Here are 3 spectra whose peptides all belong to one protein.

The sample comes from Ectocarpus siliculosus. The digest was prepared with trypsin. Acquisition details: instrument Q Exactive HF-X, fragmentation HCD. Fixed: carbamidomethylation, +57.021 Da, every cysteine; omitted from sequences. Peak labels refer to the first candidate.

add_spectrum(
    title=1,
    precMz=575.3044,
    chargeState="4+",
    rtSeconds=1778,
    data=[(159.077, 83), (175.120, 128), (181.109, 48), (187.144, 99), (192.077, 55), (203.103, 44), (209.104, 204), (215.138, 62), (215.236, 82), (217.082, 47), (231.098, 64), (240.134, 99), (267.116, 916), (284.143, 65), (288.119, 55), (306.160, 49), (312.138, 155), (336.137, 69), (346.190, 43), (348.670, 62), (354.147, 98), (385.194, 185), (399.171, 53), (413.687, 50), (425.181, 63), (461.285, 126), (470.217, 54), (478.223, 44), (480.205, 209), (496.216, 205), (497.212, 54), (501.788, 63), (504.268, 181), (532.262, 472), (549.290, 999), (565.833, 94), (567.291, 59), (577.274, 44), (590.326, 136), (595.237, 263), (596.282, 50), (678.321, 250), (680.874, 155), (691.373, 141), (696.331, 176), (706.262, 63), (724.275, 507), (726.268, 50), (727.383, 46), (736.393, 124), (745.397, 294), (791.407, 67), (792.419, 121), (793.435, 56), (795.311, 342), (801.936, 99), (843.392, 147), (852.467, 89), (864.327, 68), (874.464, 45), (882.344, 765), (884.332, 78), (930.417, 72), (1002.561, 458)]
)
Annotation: 461.285 y(4), 590.326 y(5), 691.373 y(6), 346.190 y(6)^2, 792.419 y(7), 1002.561 y(9), 501.788 y(9)^2, 565.833 y(10)^2, 680.874 y(12)^2, 745.397 y(13)^2, 801.936 y(14)^2, 852.467 y(15)^2, 209.104 b(2), 425.181 b(4), 496.216 b(5), 696.331 b(7), 348.670 b(7)^2, 736.393 y(13)-H2O^2, 793.435 y(14)-NH3^2, 577.274 b(6)-H2O, 678.321 b(7)-H2O, 791.407 b(8)-H2O, 181.109 a(2), 288.119 int SEA
Leading candidate: AHSEAVTIETEKPITTESARK, 0.99

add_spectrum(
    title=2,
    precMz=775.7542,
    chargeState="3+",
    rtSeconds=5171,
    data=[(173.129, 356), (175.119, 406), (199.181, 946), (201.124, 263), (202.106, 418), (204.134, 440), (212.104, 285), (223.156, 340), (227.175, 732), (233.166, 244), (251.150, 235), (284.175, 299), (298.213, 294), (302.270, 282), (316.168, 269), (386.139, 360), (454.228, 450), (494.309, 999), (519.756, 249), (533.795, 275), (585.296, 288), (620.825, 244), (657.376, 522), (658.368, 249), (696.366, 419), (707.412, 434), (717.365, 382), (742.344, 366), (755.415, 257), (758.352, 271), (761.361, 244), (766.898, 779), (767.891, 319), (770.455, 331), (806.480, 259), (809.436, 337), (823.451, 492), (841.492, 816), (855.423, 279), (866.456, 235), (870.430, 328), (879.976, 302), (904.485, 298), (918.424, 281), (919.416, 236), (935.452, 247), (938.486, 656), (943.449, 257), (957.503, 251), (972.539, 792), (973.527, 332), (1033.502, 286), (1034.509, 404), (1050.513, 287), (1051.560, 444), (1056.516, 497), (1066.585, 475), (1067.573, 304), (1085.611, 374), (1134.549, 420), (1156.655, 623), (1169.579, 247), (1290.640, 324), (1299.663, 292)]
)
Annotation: 284.175 y(2), 494.309 y(4), 657.376 y(5), 770.455 y(6), 841.492 y(7), 972.539 y(8), 1085.611 y(9), 1156.655 y(10), 957.503 y(17)^2, 227.175 b(2), 298.213 b(3), 1056.516 b(10), 199.181 a(2), 316.168 int AIM
Leading candidate: LIANPNCTTAIAIMALYPLHK, 0.99

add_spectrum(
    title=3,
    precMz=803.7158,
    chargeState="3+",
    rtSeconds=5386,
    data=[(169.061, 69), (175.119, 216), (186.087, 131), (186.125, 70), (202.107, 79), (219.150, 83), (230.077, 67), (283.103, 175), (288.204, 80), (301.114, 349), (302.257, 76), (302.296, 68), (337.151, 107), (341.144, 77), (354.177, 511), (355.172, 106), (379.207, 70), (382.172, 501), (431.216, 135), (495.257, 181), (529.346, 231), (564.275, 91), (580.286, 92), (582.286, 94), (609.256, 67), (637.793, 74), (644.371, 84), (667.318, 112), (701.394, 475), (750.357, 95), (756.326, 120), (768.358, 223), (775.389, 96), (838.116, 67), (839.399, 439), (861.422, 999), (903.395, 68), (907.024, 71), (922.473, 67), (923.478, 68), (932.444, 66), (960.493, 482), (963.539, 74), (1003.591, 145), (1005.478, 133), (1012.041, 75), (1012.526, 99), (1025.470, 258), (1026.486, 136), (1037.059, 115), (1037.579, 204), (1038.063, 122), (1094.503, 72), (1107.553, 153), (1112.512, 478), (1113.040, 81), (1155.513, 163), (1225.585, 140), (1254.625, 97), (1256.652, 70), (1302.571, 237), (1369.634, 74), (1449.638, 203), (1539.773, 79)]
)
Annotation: 175.119 y(1), 288.204 y(2), 529.346 y(4), 644.371 y(5), 701.394 y(6), 861.422 y(7), 431.216 y(7)^2, 960.493 y(8), 1107.553 y(9), 1254.625 y(10), 1539.773 y(13), 1005.478 y(17)^2, 1112.512 y(19)^2, 186.087 b(2), 301.114 b(3), 1155.513 b(11), 1302.571 b(12), 1449.638 b(13), 169.061 b(2)-NH3, 283.103 b(3)-H2O, 382.172 b(4)-H2O, 230.077 int ND
Leading candidate: ANDVFGEHGLDFFVCGDQLLR, 0.99

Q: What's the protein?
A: aspartate-semialdehyde dehydrogenase (Esi_0002_0158, D7FQ51).

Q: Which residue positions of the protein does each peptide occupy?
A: LIANPNCTTAIAIMALYPLHK (126-146), AHSEAVTIETEKPITTESARK (245-265), ANDVFGEHGLDFFVCGDQLLR (303-323).

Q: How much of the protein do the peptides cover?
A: 63 of 348 residues covered (18%).